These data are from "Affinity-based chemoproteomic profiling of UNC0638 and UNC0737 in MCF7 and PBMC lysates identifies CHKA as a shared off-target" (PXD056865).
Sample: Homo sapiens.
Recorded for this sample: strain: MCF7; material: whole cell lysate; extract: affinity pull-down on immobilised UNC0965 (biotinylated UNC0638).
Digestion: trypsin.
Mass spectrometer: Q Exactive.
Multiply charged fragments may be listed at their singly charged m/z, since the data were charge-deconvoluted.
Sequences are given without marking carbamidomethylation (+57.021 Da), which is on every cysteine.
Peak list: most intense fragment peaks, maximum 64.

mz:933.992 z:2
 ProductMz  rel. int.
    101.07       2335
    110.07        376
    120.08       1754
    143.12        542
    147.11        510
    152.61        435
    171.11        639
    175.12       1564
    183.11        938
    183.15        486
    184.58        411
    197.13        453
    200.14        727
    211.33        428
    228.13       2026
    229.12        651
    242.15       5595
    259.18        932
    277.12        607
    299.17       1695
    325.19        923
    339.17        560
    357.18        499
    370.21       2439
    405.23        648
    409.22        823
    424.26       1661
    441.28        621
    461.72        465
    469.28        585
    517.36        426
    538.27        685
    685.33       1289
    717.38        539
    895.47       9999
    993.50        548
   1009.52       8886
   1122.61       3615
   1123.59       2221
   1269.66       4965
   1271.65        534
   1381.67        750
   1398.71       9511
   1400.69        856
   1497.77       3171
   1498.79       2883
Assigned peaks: 101.07 (a2); 120.08 (immonium F); 143.12 (internal-GL-CO); 171.11 (internal-GL); 175.12 (y1); 200.14 (internal-QV-CO); 228.13 (internal-QV); 229.12 (internal-VE); 242.15 (b3); 277.12 (internal-EF); 299.17 (internal-GLQ); 325.19 (internal-INP); 339.17 (internal-QVE-H2O); 357.18 (internal-QVE); 370.21 (b4); 409.22 (y3); 441.28 (a5); 469.28 (b5); 538.27 (y4); 685.33 (y5); 895.47 (y7); 1009.52 (y8); 1122.61 (y9); 1269.66 (y10); 1381.67 (y11-NH3); 1398.71 (y11); 1497.77 (y12)
Possible sequences:
1. AGLQVEFINPIFEFSR (high, 99%)
Modified residues: none
Share of listed intensity explained: 81%
Precursor neutral mass: 1865.969 Da
Order not shown by the fragments: A1-L3, P10-I11, F14-S15